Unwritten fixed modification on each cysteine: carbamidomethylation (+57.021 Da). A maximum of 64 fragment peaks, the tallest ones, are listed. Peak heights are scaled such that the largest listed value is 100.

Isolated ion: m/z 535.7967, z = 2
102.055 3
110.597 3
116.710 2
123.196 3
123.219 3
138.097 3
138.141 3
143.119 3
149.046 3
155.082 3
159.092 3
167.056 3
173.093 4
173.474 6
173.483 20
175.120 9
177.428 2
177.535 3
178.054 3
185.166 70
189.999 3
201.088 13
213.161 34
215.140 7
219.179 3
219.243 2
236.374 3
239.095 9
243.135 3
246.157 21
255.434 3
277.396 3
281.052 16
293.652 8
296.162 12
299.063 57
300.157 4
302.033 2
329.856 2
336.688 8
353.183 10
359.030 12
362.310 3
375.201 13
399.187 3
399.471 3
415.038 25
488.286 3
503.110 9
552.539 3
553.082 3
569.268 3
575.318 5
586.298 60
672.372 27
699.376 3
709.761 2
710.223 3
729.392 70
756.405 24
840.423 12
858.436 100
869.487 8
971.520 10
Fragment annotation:
y1 +R	175.120
y3 +AE	375.201
y4 +L	488.286
y5 +S	575.318
y6 +P	672.372
y6++	336.688
y7 +G	729.392
y8 +E	858.436
y9 +L	971.520
b2 +VL	213.161
y8-H2O	840.423
a2	185.166
int(GP)	155.082
int(AE-CO)	173.093
int(AE)	201.088
int(LE-CO)	215.140
int(LE)	243.135
int(LEG)	300.157
E immonium	102.055
Best match: VLEGPSLAER
Posterior probability: 99%
PTMs: none
Molecular formula: C46H79N13O16
Calculated mass: 1069.5768 Da
Error: +1.9 ppm
Share of listed intensity explained: 51%
Bond coverage: 8 of 9
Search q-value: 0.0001
Stretches of unproven order: A8-E9

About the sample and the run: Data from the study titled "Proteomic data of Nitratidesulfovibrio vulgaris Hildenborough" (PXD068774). Biological source: Nitratidesulfovibrio vulgaris str. Hildenborough. Recorded for this sample: strain: Hildenborough DSM 644; material: whole cell pellet; treatment: no sulfamethoxazole; dose: 0 µM; medium: hydrogen, acetate, sulfate; time: day 31, late stationary phase; extract: tryptic digest of crude extract. enzyme=trypsin. The spectra come from Orbitrap Fusion, and fragmentation was by HCD.